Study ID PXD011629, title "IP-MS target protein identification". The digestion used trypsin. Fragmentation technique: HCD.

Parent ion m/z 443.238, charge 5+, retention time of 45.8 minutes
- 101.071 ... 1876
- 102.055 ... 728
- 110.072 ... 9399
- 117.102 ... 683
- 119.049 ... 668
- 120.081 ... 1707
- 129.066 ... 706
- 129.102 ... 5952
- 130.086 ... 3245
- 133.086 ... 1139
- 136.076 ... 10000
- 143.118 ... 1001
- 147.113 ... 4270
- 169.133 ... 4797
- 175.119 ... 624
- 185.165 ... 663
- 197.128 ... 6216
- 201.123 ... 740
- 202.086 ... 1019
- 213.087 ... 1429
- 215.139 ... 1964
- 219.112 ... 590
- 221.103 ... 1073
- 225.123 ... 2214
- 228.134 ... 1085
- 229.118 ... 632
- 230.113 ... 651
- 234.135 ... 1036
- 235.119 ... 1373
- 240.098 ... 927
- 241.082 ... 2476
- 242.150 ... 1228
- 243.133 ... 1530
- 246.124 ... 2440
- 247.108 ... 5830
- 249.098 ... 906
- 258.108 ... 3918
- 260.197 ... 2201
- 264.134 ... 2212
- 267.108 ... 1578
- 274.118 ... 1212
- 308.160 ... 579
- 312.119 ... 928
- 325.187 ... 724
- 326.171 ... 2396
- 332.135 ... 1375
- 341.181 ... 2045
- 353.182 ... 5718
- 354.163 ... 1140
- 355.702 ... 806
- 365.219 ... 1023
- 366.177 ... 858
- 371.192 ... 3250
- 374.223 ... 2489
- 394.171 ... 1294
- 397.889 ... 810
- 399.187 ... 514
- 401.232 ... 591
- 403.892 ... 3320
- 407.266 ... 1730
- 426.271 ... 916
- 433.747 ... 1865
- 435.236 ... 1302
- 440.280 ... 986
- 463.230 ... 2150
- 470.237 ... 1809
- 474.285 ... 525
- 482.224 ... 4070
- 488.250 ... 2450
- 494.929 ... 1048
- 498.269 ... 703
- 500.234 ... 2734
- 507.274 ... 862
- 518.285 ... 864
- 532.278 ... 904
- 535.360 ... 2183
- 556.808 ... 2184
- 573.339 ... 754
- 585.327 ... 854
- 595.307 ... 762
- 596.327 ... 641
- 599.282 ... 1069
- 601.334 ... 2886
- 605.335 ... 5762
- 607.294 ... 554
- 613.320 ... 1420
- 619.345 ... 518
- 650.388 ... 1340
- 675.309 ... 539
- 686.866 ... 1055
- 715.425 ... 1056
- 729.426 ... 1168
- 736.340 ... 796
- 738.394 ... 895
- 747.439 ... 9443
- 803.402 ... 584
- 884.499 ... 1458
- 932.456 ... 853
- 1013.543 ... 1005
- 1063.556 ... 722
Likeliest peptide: ELQELVQYPVEHPDKFLK (confident, 99%)
Share of listed intensity explained: 75%
Cleavages seen: 15 of 17
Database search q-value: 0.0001
Observed mass: 2211.154 Da
Assigned peaks: 147.113 = y1+ +K | 260.197 = y2+ +L | 407.266 = y3+ +F | 535.360 = y4+ +K | 650.388 = y5+ +D | 747.439 = y6+ +P | 374.223 = y6++ | 884.499 = y7+ +H | 1013.543 = y8+ +E | 507.274 = y8++ | 556.808 = y9++ +V | 605.335 = y10++ +P | 403.892 = y10+++ | 686.866 = y11++ +Y | 243.133 = b2+ +EL | 371.192 = b3+ +Q | 500.234 = b4+ +E | 613.320 = b5+ +L | 129.102 = y1-H2O+ | 130.086 = y1-NH3+ | 729.426 = y6-H2O+ | 365.219 = y6-H2O++ | 433.747 = y7-H2O++ | 498.269 = y8-H2O++ | 596.327 = y10-H2O++ | 225.123 = b2-H2O+ | 353.182 = b3-H2O+ | 354.163 = b3-NH3+ | 482.224 = b4-H2O+ | 595.307 = b5-H2O+ | 102.055 = a1+ | 215.139 = a2+ | 585.327 = a5+ | 169.133 = PV-CO internal | 197.128 = PV internal | 201.123 = VE-CO internal | 213.087 = PD internal | 228.134 = VQ internal | 229.118 = VE internal | 230.113 = QE-CO internal | 235.119 = HP internal | 240.098 = QE-H2O internal | 242.150 = LQ internal | 249.098 = EH-H2O internal | 258.108 = QE internal | 267.108 = EH internal | 308.160 = PVE-H2O internal | 326.171 = PVE internal | 341.181 = PDK internal | 366.177 = VEH internal | 463.230 = PVEH internal | 488.250 = VQYP internal | 601.334 = PDKFL internal | 675.309 = PVEHPD internal | 101.071 = immonium Q | 110.072 = immonium H | 120.081 = immonium F | 136.076 = immonium Y